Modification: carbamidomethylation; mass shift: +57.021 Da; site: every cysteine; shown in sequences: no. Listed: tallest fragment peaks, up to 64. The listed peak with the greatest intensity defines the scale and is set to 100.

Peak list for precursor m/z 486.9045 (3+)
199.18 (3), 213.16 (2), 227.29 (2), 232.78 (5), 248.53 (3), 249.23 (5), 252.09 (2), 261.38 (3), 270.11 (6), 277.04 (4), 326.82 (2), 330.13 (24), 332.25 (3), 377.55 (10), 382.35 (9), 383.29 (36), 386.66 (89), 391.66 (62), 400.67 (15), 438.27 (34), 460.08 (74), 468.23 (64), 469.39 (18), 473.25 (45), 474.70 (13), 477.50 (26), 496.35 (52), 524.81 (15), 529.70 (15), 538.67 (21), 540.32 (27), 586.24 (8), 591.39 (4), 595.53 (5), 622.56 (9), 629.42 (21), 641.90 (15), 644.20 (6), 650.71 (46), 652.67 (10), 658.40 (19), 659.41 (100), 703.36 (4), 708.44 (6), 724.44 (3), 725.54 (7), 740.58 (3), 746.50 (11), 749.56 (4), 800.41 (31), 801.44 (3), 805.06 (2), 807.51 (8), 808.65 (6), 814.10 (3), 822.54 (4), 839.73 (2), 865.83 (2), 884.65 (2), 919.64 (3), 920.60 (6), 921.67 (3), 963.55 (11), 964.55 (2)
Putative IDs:
  GTEHDPYYLLDK[Label:13C(6)15N(2)] (0.99)
PTMs: a heavy SILAC label on K12 | Monoisotopic mass: 1457.6918 Da | Precursor error: -0.1 ppm | Explained intensity: 61% | Bonds covered: 9 of 11 | Protein: S-formylglutathione hydrolase (estA, A0A0H3KFB7) | Location: 175-186
Fragment assignments: 659.41: y5, 460.08: y7++, 468.23: y11+++, 391.66: y9+++ or b7-H2O++, 496.35: y4, 650.71: y10++, 473.25: b8-H2O++, 383.29: y3, 800.41: b7, 540.32: b5, 538.67: b9++, 529.70: b9-H2O++, 641.90: y10-H2O++, 400.67: b7++, 963.55: b8, 652.67: b11++, 586.24: y9++ or b10-H2O++, 595.53: b10++, 822.54: y6, 919.64: y7, 801.44: b7 isotope, 964.55: b8 isotope

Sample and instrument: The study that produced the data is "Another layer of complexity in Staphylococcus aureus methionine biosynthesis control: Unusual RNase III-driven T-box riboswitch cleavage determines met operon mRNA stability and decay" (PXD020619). In terms of species, the sample is from Staphylococcus aureus subsp. aureus str. Newman. Sample details: strain: Newman; material: cells; medium: chemically defined medium without methionine; treatment: methionine addition after methionine deprivation; dose: 10 mM methionine. Enzyme: trypsin. Fragment masses are of low resolution, good to about 0.5 m/z.